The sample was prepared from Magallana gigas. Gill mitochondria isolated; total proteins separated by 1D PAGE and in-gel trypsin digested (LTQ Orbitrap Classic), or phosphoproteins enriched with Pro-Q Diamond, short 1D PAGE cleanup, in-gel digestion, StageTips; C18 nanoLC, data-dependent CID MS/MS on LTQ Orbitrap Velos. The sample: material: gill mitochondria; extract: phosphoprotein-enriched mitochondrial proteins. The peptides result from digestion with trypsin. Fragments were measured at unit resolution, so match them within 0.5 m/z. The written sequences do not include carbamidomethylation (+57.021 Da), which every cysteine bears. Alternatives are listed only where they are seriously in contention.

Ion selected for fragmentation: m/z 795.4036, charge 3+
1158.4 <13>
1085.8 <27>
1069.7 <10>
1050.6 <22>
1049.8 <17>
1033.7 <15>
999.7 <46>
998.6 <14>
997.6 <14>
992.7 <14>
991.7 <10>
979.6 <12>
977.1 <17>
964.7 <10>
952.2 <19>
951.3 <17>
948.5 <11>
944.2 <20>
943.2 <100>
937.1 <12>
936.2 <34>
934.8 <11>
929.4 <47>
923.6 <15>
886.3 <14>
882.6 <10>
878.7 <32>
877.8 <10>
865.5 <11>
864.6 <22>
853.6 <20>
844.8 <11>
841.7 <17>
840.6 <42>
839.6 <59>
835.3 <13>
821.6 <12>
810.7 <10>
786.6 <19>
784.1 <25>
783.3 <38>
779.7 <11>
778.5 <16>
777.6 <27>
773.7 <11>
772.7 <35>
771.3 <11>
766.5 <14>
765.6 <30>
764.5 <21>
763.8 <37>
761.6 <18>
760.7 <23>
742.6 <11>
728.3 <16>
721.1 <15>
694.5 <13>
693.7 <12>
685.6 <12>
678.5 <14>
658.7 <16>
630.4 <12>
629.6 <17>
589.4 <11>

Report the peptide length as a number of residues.
22 residues long.

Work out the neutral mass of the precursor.
In daltons, 2383.189, from (m/z − 1.00728) × 3.

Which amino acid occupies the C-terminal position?
Lysine (K)

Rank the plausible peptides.
VDATIESDLASRFDVSGYPTLK
Probability: 99%
Other possibilities: none in contention

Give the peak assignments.
678.5: y6 | 765.6: y7 | 864.6: y8 | 979.6: y9 | 685.6: y12(2+) | 721.1: y13(2+) | 777.6: y14(2+) | 835.3: y15(2+) | 878.7: y16(2+) | 943.2: y17(2+) | 999.7: y18(2+) | 1085.8: y20(2+) | 810.7: b15(2+) | 882.6: b17(2+) | 766.5: y7 iso1 | 865.5: y8 iso1

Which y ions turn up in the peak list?
y6, y7, y8, y9, y12, y13, y14, y15, y16, y17, y18 and y20.